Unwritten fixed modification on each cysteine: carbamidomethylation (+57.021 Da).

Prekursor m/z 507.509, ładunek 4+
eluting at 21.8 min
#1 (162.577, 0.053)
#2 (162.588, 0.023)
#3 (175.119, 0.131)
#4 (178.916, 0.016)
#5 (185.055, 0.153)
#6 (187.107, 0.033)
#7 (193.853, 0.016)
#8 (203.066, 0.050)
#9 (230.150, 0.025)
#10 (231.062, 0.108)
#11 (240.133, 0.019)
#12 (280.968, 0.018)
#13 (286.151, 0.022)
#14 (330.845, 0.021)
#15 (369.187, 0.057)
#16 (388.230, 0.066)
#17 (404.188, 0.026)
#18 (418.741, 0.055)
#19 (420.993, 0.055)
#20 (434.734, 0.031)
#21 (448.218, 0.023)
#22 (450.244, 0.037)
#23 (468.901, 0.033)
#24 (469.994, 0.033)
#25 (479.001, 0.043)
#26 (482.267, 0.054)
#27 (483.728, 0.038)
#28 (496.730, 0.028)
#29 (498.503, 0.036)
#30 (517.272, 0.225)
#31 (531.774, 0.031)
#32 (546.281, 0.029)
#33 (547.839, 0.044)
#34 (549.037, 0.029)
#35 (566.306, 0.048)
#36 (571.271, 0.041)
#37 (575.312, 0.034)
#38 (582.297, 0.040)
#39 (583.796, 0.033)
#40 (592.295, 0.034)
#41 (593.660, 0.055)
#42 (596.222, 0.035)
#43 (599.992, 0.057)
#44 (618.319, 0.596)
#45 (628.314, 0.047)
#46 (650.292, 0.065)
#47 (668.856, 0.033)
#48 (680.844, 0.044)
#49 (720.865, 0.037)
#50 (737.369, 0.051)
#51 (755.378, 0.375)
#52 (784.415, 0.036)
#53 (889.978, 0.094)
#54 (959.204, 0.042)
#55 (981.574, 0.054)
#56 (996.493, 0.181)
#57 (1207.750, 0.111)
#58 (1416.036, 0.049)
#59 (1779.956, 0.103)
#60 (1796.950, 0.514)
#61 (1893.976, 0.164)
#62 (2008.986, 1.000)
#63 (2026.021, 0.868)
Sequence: DDTKKTQNDLLHTENVR, 0.99
Mods: none | Molecular formula: C83H139N27O32 | Calculated mass: 2026.0079 Da | Matched intensity: 41% | Backbone bonds with an ion: 8 of 16 | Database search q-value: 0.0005 | Residues whose order the peaks leave open: T3-K4, K5-L10, N15-V16
Assigned peaks: 175.119 y1 | 388.230 y3 | 517.272 y4 | 618.319 y5 | 755.378 y6 | 434.734 y7^2+ | 784.415 y13^2+ | 1796.950 y15 | 231.062 b2 | 737.369 y6-18 | 369.187 y6-18^2+ | 482.267 y8-18^2+ | 889.978 y15-18^2+ | 1893.976 y16-18 | 571.271 b5-17 | 628.314 b11-17^2+ | 203.066 a2 | 230.150 TK internal

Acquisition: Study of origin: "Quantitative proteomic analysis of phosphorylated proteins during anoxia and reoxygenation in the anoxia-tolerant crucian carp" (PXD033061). The material is from Carassius carassius. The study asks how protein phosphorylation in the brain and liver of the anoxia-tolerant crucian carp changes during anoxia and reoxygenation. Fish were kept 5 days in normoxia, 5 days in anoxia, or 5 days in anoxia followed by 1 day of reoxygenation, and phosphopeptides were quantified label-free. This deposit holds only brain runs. Digestion enzyme: trypsin. The data come from Q Exactive.